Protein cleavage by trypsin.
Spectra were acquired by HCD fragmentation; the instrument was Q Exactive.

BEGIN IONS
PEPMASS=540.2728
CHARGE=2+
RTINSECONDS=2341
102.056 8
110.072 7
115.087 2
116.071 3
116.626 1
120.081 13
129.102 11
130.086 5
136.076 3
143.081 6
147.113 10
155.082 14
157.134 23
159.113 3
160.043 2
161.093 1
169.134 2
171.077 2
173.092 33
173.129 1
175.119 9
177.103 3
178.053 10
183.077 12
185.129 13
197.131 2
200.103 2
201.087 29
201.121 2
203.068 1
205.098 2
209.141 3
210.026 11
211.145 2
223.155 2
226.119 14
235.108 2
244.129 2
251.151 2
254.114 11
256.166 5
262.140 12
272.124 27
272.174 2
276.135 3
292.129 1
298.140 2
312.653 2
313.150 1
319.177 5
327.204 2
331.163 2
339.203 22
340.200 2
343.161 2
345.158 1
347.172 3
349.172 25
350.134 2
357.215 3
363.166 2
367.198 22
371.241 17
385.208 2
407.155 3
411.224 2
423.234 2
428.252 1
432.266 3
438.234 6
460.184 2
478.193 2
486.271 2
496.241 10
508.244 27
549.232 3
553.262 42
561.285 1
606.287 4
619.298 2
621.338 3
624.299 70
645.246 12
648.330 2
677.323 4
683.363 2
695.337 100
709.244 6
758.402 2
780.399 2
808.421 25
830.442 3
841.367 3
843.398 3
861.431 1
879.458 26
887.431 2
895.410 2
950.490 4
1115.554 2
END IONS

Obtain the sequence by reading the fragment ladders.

A precursor at m/z 540.2728 with charge 2+ means a neutral mass of 1078.531 Da.

Series: y; read from: C-terminus; start: water plus a proton (19.018):
y1 147.113: +128.095 = K
y2 262.140: +115.027 = D
y3 349.172: +87.032 = S
y4 496.241: +147.069 = F
y5 553.262: +57.021 = G
y6 624.299: +71.037 = A
y7 695.337: +71.038 = A
y8 808.421: +113.084 = L/I
y9 879.458: +71.037 = A
y10 950.490: +71.032 = A
Difference between MH+ and the last y ion: 129.05 = E

b series, read from the N-terminus, starting from a proton (1.007):
b2 201.087: +200.080 = a gap (could be A + E, in either order)
b3 272.124: +71.037 = A
b4 385.208: +113.084 = L/I

The matching sequence is EAALAAGFSDK, which has a calculated mass of 1078.529 Da. The mass differences alone cannot distinguish L from I.

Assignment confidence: 99%
Interpreted peaks: 102.056: a1, 115.087: internal-AA-CO, 120.081: imm(F), 129.102: y1-H2O, 130.086: y1-NH3, 143.081: internal-AA, 147.113: y1, 157.134: internal-AL-CO, 173.092: a2, 177.103: internal-GF-CO, 183.077: b2-H2O, 185.129: internal-AL, 200.103: internal-AAG, 201.087: b2, 203.068: internal-SD, 205.098: internal-GF, 235.108: internal-FS, 244.129: a3, 254.114: b3-H2O, 256.166: internal-AAL, 262.140: y2, 272.124: b3, 276.135: internal-AGF, 292.129: internal-GFS, 312.653: y6^2, 327.204: internal-AALA, 331.163: y3-H2O, 347.172: internal-AAGF, 349.172: y3, 350.134: internal-FSD, 357.215: a4, 363.166: internal-AGFS, 367.198: b4-H2O, 385.208: b4, 407.155: internal-GFSD, 438.234: b5-H2O, 496.241: y4, 553.262: y5, 606.287: y6-H2O, 624.299: y6, 677.323: y7-H2O, 695.337: y7, 808.421: y8, 879.458: y9, 950.490: y10